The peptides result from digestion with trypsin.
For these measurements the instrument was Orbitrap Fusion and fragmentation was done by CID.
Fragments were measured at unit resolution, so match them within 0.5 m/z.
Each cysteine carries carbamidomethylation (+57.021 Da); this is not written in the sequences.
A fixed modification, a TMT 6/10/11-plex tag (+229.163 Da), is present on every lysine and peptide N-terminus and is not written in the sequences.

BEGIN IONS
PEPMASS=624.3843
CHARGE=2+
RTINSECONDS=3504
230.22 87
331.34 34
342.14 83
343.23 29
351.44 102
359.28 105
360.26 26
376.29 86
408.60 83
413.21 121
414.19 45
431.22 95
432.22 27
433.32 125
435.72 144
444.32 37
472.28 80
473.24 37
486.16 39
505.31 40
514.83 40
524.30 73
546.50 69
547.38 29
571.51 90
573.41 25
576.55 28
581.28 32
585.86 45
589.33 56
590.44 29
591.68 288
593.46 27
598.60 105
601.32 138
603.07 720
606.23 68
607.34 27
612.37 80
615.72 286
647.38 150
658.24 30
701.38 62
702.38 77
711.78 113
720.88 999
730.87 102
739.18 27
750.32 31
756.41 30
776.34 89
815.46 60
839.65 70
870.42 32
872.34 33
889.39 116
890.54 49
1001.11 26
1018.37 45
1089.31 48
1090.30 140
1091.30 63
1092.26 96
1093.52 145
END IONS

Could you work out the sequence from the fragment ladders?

The neutral mass of the precursor (m/z 624.3843, 2+) is 1246.754 Da.

y ladder, read from the C-terminal end, beginning with water plus a proton (19.018):
y1 376.29: +357.27 = K(+229.16)
y2 433.32: +57.03 = G
y3 546.50: +113.18 = L/I
y4 647.38: +100.88 = T
y5 776.34: +128.96 = E
y6 889.39: +113.05 = L/I
From the final y ion to the full peptide (MH+): 358.37 = E with the terminal +229.16

Take a proton (1.007) as the start and read the b series from the N-terminus:
b2 472.28: +471.27 = maybe E + L/I, or N + Q, after taking off the terminal +229.16; order not shown
b3 601.32: +129.04 = E
b4 702.38: +101.06 = T
b5 815.46: +113.08 = L/I
From the final b ion to the whole peptide (MH+ minus water): 414.29 = maybe G + K(+229.16); order not shown

ELETLGK is the matched peptide, and its calculated mass is 1246.754 Da. The steps do not tell L from I, so the letters chosen there are not shown by the ladders.

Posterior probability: 99%
Explained peaks: 331.34 a1+, 359.28 b1+ or y1-NH3+, 376.29 y1+, 433.32 y2+, 444.32 a2+, 472.28 b2+, 546.50 y3+, 547.38 y3+ isotope, 573.41 a3+, 601.32 b3+, 647.38 y4+, 702.38 b4+, 776.34 y5+, 815.46 b5+, 889.39 y6+, 890.54 y6+ isotope